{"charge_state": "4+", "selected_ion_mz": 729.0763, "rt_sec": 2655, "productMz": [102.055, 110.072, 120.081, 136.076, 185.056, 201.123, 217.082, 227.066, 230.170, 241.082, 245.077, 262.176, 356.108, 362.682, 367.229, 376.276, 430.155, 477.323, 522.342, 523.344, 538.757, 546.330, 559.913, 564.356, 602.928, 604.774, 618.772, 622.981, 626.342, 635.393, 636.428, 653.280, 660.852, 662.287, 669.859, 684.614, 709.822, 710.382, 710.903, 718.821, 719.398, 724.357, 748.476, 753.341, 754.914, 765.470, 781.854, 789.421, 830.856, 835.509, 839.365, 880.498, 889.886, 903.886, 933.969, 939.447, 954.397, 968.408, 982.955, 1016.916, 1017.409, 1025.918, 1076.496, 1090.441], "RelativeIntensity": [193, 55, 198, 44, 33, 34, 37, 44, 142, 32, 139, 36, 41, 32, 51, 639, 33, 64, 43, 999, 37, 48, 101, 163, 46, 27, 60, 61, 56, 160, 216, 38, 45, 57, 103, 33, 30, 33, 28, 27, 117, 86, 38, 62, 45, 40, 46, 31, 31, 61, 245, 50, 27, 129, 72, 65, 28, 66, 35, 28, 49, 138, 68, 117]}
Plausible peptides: {"(tmt)-HNQDSQHC(cam)S(ph)LSGDEEDELFK(tmt)": 0.55, "(tmt)-HNQDSQHC(cam)SLS(ph)GDEEDELFK(tmt)": 0.45}
These differ only in where the modification sits.
Taxon: Mus musculus
Peak identities under the best match: [(376.276, "y1 +K(tmt)"), (523.344, "y2 +F"), (262.176, "y2++"), (636.428, "y3 +L"), (765.470, "y4 +E"), (880.498, "y5 +D"), (367.229, "b1 +(tmt)-H"), (724.357, "b4 +NQD"), (362.682, "b4++"), (939.447, "b6 +SQ"), (1076.496, "b7 +H"), (538.757, "b7++"), (618.772, "b8++ +C(cam)"), (653.280, "b9-H3PO4++"), (709.822, "b10-H3PO4++"), (753.341, "b11-H3PO4++"), (781.854, "b12-H3PO4++"), (903.886, "b14-H3PO4++"), (968.408, "b15-H3PO4++"), (1025.918, "b16-H3PO4++"), (1090.441, "b17-H3PO4++"), (201.123, "int(LS)"), (217.082, "int(DE-CO)"), (227.066, "int(DE-H2O)"), (245.077, "int(DE)"), (102.055, "imm E"), (110.072, "imm H"), (120.081, "imm F"), (230.170, "whole tag")]

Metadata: The sample was obtained from Mus musculus. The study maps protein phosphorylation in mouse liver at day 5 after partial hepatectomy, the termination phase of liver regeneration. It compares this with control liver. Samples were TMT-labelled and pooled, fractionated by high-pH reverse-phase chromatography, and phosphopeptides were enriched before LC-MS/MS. Conditions of this sample: material: liver; extract: phosphopeptides (IMAC enrichment). Enzyme used for proteolysis: trypsin. Instrument: Q Exactive Plus, HCD.